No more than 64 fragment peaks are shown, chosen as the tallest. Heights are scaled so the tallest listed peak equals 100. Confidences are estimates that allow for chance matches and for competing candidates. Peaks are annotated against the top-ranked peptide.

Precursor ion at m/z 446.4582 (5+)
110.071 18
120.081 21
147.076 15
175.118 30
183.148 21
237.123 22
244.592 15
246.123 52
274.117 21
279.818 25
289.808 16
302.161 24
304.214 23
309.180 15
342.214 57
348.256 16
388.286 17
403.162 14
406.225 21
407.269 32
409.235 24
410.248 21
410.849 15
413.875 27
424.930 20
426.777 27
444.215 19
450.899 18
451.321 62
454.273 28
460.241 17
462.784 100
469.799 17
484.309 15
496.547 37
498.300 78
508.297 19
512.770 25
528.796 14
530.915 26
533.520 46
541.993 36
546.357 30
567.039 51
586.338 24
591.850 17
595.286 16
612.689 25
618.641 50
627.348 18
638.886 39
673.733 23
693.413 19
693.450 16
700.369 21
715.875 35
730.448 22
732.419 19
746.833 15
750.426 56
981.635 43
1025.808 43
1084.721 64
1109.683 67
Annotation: 110.071 is imm. H, 342.214 is b3++, 403.162 is internal SWE, 409.235 is y3+, 454.273 is b5-NH3++, 460.241 is y7-NH3++, 462.784 is b5++, 498.300 is b6++, 508.297 is y4+, 546.357 is b2+, 732.419 is y6-H2O+, 750.426 is y6+
Candidate peptides: {"(+304.21)-LQHIQAPLSWELVRPH": "60%"}

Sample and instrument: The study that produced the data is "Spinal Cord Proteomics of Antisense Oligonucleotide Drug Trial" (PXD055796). Derived from Homo sapiens. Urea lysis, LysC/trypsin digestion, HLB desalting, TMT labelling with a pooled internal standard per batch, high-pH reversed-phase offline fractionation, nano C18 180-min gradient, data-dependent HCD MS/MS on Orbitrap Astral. Sample details: run type: fraction series; material: spinal cord tissue; extract: high-pH reversed-phase peptide fraction; fraction: 23. The protease used was trypsin. Acquisition: HCD on Orbitrap Astral.